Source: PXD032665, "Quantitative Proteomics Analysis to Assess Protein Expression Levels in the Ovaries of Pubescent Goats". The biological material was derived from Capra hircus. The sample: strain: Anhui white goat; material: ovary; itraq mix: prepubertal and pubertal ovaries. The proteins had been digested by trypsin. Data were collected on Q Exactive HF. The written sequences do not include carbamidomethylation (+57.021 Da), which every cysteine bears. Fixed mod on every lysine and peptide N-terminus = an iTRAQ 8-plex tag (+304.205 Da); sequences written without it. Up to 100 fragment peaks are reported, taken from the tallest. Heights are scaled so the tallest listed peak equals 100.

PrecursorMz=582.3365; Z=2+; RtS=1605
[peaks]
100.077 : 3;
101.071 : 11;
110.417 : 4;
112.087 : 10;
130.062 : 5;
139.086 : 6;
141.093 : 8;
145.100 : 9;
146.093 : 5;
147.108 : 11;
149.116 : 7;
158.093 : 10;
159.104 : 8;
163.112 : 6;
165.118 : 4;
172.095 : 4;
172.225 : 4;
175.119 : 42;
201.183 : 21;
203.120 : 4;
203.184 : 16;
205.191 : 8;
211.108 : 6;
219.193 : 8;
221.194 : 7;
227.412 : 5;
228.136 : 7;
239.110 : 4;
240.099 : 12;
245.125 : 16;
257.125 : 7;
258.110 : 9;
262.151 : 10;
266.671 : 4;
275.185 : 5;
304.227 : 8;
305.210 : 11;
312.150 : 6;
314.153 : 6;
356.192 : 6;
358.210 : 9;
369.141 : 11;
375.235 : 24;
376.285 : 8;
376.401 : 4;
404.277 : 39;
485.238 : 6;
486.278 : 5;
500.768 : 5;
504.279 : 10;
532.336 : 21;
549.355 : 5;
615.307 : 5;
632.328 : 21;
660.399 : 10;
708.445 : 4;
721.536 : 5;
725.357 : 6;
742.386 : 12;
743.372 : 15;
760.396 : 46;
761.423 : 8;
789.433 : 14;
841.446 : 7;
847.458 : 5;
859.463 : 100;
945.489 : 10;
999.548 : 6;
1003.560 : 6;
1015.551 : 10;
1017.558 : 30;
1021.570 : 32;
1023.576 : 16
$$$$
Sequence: VQQELSR (0.99)
Modified residues: only the fixed ones; Formula: C42[13C]7H86N15[15N]O16; Error: -2.4 ppm; Bond coverage: 6 of 6; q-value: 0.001
Labelled peaks: y1 +R at 175.119, y2 +S at 262.151, y3 +L at 375.235, y4 +E at 504.279, y5 +Q at 632.328, y6 +Q at 760.396, b1 +V at 404.277, b2 +Q at 532.336, b3 +Q at 660.399, b4 +E at 789.433, y1-17 at 158.093, y2-17 at 245.125, y3-17 at 358.210, y5-17 at 615.307, y6-18 at 742.386, y6-17 at 743.372, a1 at 376.285, immonium Q at 101.071, immonium R-17 at 112.087, cleaved tag at 305.210